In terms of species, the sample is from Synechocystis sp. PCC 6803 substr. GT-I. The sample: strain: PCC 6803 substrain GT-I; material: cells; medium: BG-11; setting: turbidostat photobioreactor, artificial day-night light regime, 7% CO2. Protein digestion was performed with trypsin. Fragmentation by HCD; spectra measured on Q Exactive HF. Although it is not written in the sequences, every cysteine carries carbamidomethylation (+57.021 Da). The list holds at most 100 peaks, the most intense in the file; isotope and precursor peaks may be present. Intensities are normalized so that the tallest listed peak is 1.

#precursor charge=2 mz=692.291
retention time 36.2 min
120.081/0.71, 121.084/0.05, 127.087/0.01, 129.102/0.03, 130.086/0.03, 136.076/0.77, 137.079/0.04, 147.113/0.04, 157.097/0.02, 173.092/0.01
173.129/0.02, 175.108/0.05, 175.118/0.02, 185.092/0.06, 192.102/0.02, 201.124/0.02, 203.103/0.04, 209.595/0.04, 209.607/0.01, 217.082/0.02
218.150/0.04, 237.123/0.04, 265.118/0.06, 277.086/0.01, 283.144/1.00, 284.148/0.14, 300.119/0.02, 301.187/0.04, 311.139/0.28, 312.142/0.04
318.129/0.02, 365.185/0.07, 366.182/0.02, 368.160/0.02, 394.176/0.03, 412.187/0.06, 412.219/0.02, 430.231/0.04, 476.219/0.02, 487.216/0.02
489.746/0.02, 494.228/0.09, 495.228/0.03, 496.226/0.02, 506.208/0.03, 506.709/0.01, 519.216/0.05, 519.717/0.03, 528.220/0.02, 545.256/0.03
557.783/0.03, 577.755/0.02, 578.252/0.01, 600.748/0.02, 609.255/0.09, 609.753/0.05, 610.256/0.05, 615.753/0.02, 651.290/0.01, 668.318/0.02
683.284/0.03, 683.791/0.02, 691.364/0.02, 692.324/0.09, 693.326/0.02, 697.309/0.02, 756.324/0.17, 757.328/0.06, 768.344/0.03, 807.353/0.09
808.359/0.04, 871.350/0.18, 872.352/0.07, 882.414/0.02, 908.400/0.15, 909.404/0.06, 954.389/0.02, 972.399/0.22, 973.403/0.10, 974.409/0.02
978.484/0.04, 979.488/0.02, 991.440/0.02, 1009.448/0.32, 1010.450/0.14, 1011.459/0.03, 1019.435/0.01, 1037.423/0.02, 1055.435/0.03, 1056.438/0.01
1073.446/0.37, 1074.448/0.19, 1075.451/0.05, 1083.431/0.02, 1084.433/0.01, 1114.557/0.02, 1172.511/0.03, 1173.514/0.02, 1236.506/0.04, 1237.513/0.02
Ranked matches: {"FYTTDFDEM(ox)AK": "99%"}
Formula: C62H86N12O22S
Backbone bonds with an ion: 10 of 10
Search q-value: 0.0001
Order not fixed by the main ion series: none
Fragment annotation: 120.081 [imm(F)] | 121.084 [imm(F) M+1] | 129.102 [y1-H2O] | 130.086 [y1-NH3] | 136.076 [imm(Y)] | 137.079 [imm(Y) M+1] | 147.113 [y1] | 175.108 [internal-TT-CO] | 185.092 [internal-TT-H2O] | 201.124 [y2-NH3] | 203.103 [internal-TT] | 217.082 [internal-TD] | 218.150 [y2] | 237.123 [internal-YT-CO] | 265.118 [internal-YT] | 277.086 [internal-EM(ox)] | 283.144 [a2] | 284.148 [a2 M+1] | 300.119 [internal-TTD-H2O] | 301.187 [y3-CH4SO] | 311.139 [b2] | 312.142 [b2 M+1] | 318.129 [internal-TTD] | 365.185 [y3] | 394.176 [b3-H2O] | 412.187 [b3] | 430.231 [y4-CH4SO] | 476.219 [y4-H2O] | 494.228 [y4] | 495.228 [y4 M+1] | 528.220 [y9-H2O(2+)] | 545.256 [y5-CH4SO] | 609.255 [y5] | 610.256 [y5 M+1] | 683.284 [precursor-H2O(2+)] | 683.791 [precursor-H2O(2+) M+1] | 692.324 [y6-CH4SO] | 693.326 [y6-CH4SO M+1] | 756.324 [y6] | 757.328 [y6 M+1] | 807.353 [y7-CH4SO] | 808.359 [y7-CH4SO M+1] | 871.350 [y7] | 872.352 [y7 M+1] | 908.400 [y8-CH4SO] | 909.404 [y8-CH4SO M+1] | 954.389 [y8-H2O] | 972.399 [y8] | 973.403 [y8 M+1] | 974.409 [y8 M+2] | 1009.448 [y9-CH4SO] | 1010.450 [y9-CH4SO M+1] | 1011.459 [y9-CH4SO M+2] | 1055.435 [y9-H2O] | 1056.438 [y9-H2O M+1] | 1073.446 [y9] | 1074.448 [y9 M+1] | 1075.451 [y9 M+2] | 1172.511 [y10-CH4SO] | 1173.514 [y10-CH4SO M+1] | 1236.506 [y10] | 1237.513 [y10 M+1]